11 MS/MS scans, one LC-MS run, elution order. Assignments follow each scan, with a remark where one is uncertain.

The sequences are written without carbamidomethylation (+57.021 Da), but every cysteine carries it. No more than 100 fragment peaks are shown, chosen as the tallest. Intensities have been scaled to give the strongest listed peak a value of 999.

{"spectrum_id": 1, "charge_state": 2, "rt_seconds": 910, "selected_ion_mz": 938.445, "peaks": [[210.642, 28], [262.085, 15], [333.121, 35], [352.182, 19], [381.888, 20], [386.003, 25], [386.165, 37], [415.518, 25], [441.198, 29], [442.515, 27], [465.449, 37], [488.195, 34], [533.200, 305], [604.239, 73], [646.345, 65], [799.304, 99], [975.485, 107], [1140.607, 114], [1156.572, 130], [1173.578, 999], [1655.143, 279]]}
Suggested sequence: (fo)-SGVNM(ox)AVPTGGSQSNIQGK
Conf.: 0.40
Labelled peaks:
| m/z | ion |
|---|---|
| 262.085 | internal-NM(ox) |
| 333.121 | internal-NM(ox)A |
| 386.165 | b(4) |
| 533.200 | b(5) |
| 604.239 | b(6) |
| 646.345 | y(6) |
| 975.485 | y(10) |
| 1156.572 | y(12)-NH3 |
| 1173.578 | y(12) |

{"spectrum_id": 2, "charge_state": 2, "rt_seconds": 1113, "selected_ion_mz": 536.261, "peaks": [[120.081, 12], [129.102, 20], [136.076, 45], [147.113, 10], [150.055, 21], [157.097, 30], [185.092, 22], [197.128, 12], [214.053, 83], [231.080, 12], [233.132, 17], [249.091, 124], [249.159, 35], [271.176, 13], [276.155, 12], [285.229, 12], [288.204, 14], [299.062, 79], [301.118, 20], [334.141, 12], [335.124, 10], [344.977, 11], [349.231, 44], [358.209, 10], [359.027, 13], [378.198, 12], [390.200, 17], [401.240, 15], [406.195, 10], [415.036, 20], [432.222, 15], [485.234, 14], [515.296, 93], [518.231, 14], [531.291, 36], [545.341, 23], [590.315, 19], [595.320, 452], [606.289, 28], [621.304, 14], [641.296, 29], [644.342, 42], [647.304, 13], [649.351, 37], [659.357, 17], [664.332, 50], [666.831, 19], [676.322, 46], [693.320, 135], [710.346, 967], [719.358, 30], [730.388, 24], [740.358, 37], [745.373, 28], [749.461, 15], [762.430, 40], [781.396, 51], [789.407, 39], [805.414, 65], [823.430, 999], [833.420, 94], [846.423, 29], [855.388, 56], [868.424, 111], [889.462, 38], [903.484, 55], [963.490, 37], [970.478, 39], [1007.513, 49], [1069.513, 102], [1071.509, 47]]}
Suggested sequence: TM(ox)IN(deam)GYSIR
Conf.: 0.99
Modified residues: oxidation on M2 and deamidation on N4; Backbone bonds with an ion: 4 of 8; Order not shown by the fragments: T1-M2, G5-S7, I8-R9
Labelled peaks:
| m/z | ion |
|---|---|
| 136.076 | imm(Y) |
| 185.092 | b(2)-CH4SO |
| 231.080 | b(2)-H2O |
| 249.091 | b(2) |
| 271.176 | y(2)-NH3 |
| 288.204 | y(2) |
| 358.209 | y(3)-NH3 |
| 595.320 | y(5) |
| 693.320 | y(6)-NH3 |
| 710.346 | y(6) |
| 805.414 | y(7)-H2O |
| 823.430 | y(7) |
| 1071.509 | p |

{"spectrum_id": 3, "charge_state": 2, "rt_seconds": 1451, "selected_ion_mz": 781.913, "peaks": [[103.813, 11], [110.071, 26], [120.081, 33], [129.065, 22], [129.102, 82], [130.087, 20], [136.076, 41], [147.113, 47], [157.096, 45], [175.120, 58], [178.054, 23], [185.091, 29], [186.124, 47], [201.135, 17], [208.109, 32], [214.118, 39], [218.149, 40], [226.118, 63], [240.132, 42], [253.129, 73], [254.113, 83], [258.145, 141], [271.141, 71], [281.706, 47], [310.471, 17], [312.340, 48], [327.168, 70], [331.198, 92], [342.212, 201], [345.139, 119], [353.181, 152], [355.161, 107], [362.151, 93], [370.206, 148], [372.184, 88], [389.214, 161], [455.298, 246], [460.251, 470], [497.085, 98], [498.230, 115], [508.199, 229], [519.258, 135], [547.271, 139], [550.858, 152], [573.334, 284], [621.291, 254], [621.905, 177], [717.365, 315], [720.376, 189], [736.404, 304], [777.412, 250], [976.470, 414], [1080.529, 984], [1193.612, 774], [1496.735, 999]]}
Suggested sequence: (fo)-KNVLSQEYIANQK
Conf.: 0.85
Competing matches: K(fo)NVLSQEYIANQK (0.05)
The peaks do not settle the modification site.
Modified residues: formylation on the N-terminus; Backbone bonds with an ion: 9 of 12; Order not shown by the fragments: S5-E7, N11-Q12
Labelled peaks, taking the likeliest candidate:
| m/z | ion |
|---|---|
| 129.102 | a(1) |
| 130.087 | y(1)-NH3 |
| 136.076 | imm(Y) |
| 147.113 | y(1) |
| 157.096 | b(1) |
| 186.124 | internal-NV-CO |
| 214.118 | internal-NV |
| 253.129 | b(2)-H2O |
| 254.113 | b(2)-NH3 |
| 258.145 | y(2)-NH3 |
| 271.141 | b(2) |
| 342.212 | a(3) |
| 345.139 | internal-SQE |
| 353.181 | b(3)-NH3 |
| 370.206 | b(3) |
| 372.184 | y(3)-NH3 |
| 389.214 | y(3) |
| 460.251 | y(4) |
| 508.199 | internal-SQEY |
| 573.334 | y(5) |
| 736.404 | y(6) |
| 976.470 | y(8)-NH3 |
| 1080.529 | y(9) |
| 1193.612 | y(10) |

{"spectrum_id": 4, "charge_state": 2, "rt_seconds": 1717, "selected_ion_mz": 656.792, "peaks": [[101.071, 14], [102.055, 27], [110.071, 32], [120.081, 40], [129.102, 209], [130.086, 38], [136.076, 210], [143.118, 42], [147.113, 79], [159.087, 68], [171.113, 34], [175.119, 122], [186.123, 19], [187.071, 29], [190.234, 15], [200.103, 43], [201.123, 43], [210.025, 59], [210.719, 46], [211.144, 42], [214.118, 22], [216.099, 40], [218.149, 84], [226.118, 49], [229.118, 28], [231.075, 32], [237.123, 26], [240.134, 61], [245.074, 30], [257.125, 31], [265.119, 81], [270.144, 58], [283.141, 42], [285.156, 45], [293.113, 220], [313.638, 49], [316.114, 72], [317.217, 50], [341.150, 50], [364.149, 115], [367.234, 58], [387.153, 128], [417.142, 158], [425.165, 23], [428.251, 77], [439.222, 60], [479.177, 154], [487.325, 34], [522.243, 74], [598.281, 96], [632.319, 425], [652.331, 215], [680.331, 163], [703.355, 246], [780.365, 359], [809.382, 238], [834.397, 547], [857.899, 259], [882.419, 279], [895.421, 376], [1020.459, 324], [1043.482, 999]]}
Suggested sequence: (fo)-TYADMAGEEVAK
Conf.: 0.85
Modified residues: formylation on the N-terminus; Backbone bonds with an ion: 8 of 11; Order not shown by the fragments: T1-Y2, G7-E9
Labelled peaks:
| m/z | ion |
|---|---|
| 102.055 | a(1) |
| 129.102 | y(1)-H2O |
| 130.086 | y(1)-NH3 |
| 136.076 | imm(Y) |
| 147.113 | y(1) |
| 201.123 | y(2)-NH3 |
| 218.149 | y(2) |
| 265.119 | a(2) |
| 293.113 | b(2) |
| 316.114 | internal-GEE |
| 317.217 | y(3) |
| 364.149 | b(3) |
| 428.251 | y(4)-H2O |
| 479.177 | b(4) |
| 632.319 | y(6) |
| 703.355 | y(7) |
| 834.397 | y(8) |
| 1020.459 | y(10) |

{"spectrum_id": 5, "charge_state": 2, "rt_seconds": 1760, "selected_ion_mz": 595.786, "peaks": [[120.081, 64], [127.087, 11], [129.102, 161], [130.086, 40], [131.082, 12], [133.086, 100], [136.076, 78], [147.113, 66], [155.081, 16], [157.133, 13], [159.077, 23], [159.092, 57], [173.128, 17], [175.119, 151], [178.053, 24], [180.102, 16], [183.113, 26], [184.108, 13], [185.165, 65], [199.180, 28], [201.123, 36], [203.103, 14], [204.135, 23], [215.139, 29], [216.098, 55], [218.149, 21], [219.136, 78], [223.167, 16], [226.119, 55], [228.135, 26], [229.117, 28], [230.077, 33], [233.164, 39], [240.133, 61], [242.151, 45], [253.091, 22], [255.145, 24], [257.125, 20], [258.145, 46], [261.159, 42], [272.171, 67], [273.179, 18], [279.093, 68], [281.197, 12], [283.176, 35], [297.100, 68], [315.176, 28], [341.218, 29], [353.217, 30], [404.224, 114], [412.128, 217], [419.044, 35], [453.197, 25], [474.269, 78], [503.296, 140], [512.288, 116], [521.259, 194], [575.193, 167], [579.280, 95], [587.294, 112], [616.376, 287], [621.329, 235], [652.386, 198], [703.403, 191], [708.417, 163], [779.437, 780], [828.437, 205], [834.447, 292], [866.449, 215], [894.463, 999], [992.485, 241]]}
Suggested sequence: (fo)-MHDYLVATGR
Conf.: 0.90
Modified residues: formylation on the N-terminus; Backbone bonds with an ion: 6 of 9; Order not shown by the fragments: M1-H2, A7-G9
Labelled peaks:
| m/z | ion |
|---|---|
| 131.082 | internal-TG-CO |
| 136.076 | imm(Y) |
| 159.077 | internal-TG |
| 175.119 | y(1) |
| 253.091 | internal-HD |
| 279.093 | b(2)-H2O |
| 297.100 | b(2) |
| 315.176 | y(3)-H2O |
| 404.224 | y(4) |
| 412.128 | b(3) |
| 503.296 | y(5) |
| 575.193 | b(4) |
| 616.376 | y(6) |
| 779.437 | y(7) |
| 894.463 | y(8) |

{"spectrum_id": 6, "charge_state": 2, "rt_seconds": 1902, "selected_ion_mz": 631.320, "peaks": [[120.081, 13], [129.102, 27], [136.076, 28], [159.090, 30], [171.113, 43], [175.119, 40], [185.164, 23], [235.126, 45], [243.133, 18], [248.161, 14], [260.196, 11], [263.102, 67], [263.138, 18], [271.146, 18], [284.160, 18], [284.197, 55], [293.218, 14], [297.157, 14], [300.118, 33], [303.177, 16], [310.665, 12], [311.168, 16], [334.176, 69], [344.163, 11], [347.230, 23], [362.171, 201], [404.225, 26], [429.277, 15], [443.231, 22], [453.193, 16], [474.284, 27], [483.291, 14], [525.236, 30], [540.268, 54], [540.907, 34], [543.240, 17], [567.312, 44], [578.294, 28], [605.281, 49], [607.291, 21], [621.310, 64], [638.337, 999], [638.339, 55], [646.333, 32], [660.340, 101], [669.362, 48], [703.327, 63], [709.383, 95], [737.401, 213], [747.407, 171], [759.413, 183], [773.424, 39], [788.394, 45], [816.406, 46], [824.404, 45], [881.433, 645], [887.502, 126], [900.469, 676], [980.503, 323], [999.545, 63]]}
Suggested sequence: (fo)-YAVYVPHTAGR
Conf.: 0.85
Modified residues: formylation on the N-terminus; Backbone bonds with an ion: 8 of 10; Order not shown by the fragments: Y1-A2, A9-G10
Labelled peaks:
| m/z | ion |
|---|---|
| 136.076 | imm(Y) |
| 171.113 | internal-AV |
| 175.119 | y(1) |
| 263.102 | b(2) |
| 263.138 | internal-VY |
| 271.146 | y(5)^2 |
| 303.177 | y(3) |
| 310.665 | y(6)-H2O^2 |
| 334.176 | a(3) |
| 344.163 | b(3)-H2O |
| 362.171 | b(3) |
| 404.225 | y(4) |
| 525.236 | b(4) |
| 621.310 | y(6)-NH3 |
| 638.337 | y(6) |
| 737.401 | y(7) |
| 900.469 | y(8) |
| 999.545 | y(9) |

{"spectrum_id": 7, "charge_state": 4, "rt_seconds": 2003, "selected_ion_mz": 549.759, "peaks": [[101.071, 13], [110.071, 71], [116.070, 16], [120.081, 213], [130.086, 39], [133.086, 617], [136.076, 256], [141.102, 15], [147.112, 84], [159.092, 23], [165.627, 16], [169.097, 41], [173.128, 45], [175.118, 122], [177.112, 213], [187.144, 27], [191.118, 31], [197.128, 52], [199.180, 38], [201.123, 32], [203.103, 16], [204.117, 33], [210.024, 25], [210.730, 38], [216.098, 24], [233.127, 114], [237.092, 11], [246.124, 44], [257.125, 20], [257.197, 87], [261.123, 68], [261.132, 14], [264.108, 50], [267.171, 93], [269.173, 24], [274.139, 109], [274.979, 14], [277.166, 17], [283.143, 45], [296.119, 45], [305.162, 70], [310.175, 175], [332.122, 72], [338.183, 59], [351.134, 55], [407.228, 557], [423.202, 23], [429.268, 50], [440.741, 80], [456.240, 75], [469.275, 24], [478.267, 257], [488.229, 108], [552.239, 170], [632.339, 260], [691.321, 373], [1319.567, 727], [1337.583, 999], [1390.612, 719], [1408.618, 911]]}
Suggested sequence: (fo)-TLHGDHERFESAYFAPYK
Conf.: 0.40
Labelled peaks:
| m/z | ion |
|---|---|
| 110.071 | imm(H) |
| 120.081 | imm(F) |
| 130.086 | y(1)-NH3 |
| 136.076 | imm(Y) |
| 141.102 | internal-AP-CO |
| 147.112 | y(1) |
| 169.097 | internal-AP |
| 204.117 | y(3)^2 |
| 233.127 | internal-PY-CO |
| 261.123 | internal-PY |
| 310.175 | y(2) |
| 407.228 | y(3) |
| 478.267 | y(4) |
| 552.239 | b(5) |
| 1319.567 | b(11)-H2O |
| 1337.583 | b(11) |
| 1390.612 | b(12)-H2O |
| 1408.618 | b(12) |

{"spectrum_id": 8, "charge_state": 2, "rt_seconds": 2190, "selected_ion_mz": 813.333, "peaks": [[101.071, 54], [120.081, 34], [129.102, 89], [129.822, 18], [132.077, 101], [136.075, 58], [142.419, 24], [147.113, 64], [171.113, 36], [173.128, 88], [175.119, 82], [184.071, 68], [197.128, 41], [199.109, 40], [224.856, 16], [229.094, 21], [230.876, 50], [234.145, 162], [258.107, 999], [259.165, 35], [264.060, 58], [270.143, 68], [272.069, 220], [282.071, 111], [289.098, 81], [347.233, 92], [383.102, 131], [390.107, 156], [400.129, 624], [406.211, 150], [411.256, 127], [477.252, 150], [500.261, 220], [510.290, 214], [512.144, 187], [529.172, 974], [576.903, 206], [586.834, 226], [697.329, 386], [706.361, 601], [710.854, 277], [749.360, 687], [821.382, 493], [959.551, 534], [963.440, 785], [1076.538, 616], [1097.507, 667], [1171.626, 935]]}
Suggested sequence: CQQ(-nh3)EFEDGTAAMQK
Conf.: 0.65
Competing matches: CQ(-nh3)QEFEDGTAAMQK (0.10)
The peaks do not settle the modification site.
Labelled peaks, taking the likeliest candidate:
| m/z | ion |
|---|---|
| 101.071 | imm(Q) |
| 120.081 | imm(F) |
| 129.102 | y(1)-H2O |
| 147.113 | y(1) |
| 272.069 | b(2)-NH3 |
| 289.098 | b(2) |
| 383.102 | b(3)-NH3 |
| 400.129 | b(3) |
| 406.211 | y(3) |
| 477.252 | y(4) |
| 512.144 | b(4)-NH3 |
| 529.172 | b(4) |
| 706.361 | y(7) |
| 821.382 | y(8) |
| 1097.507 | y(10) |

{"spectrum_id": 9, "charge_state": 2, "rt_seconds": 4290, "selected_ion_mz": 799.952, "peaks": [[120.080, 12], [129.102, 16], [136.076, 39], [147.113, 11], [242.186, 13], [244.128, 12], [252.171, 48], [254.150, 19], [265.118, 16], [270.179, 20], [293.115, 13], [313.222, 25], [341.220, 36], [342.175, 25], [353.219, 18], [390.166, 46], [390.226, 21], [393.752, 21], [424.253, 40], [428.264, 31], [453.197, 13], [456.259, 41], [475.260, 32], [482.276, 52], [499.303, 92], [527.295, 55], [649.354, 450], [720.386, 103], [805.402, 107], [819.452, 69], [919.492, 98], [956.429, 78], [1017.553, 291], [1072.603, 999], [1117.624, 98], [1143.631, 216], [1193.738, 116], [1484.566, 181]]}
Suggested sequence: K(fo)LWAPGVVAPEYLK
Conf.: 0.50
Competing matches: (fo)-KLWAPGVVAPEYLK (0.35)
The peaks do not settle the modification site.
Labelled peaks, taking the likeliest candidate:
| m/z | ion |
|---|---|
| 129.102 | a(1) |
| 136.076 | imm(Y) |
| 147.113 | y(1) |
| 242.186 | a(2) |
| 252.171 | b(2)-H2O |
| 254.150 | internal-PGV |
| 270.179 | b(2) |
| 353.219 | internal-PGVV |
| 390.166 | internal-PEY |
| 424.253 | internal-PGVVA |
| 428.264 | a(3) |
| 456.259 | b(3) |
| 499.303 | a(4) |
| 527.295 | b(4) |
| 649.354 | y(5) |
| 720.386 | y(6) |
| 819.452 | y(7) |
| 1072.603 | y(10) |
| 1143.631 | y(11) |

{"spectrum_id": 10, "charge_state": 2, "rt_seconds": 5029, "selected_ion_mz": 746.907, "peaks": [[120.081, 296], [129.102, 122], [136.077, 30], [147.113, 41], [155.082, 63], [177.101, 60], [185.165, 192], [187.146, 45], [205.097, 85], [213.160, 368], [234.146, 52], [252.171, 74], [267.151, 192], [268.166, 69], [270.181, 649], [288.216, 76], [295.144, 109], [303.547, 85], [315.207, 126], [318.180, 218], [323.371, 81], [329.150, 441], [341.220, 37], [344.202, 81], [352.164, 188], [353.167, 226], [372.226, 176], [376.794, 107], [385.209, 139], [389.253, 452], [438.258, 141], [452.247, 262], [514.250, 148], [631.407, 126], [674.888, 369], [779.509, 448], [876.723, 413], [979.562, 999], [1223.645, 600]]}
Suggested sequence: (fo)-LKDEPVFLAFASK
Conf.: 0.70
Competing matches: LK(fo)DEPVFLAFASK (0.10)
The peaks do not settle the modification site.
Labelled peaks, taking the likeliest candidate:
| m/z | ion |
|---|---|
| 120.081 | imm(F) |
| 129.102 | y(1)-H2O |
| 147.113 | y(1) |
| 234.146 | y(2) |
| 252.171 | b(2)-H2O |
| 270.181 | b(2) |
| 385.209 | b(3) |
| 452.247 | y(4) |
| 514.250 | b(4) |
| 979.562 | y(9) |
| 1223.645 | y(11) |

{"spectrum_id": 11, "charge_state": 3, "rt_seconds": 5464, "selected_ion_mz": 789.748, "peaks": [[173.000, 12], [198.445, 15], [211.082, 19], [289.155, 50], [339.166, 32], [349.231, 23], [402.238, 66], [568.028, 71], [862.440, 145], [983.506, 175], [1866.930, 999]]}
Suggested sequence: (fo)-FILVGSGNPEEGELRPQLLDR
Conf.: 0.35
Labelled peaks:
| m/z | ion |
|---|---|
| 289.155 | b(2) |
| 402.238 | b(3) |
| 862.440 | b(16)^2 |
| 983.506 | y(18)^2 |
| 1866.930 | y(17) |

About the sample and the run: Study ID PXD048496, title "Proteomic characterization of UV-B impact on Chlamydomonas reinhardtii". Sampled organism(s): Chlamydomonas reinhardtii. Recorded for this sample: material: cells, membrane-enriched pellet; treatment: UV-B; time: 16 h; medium: High Salt Medium. Digestion protease: trypsin. Which instrument? Q Exactive HF.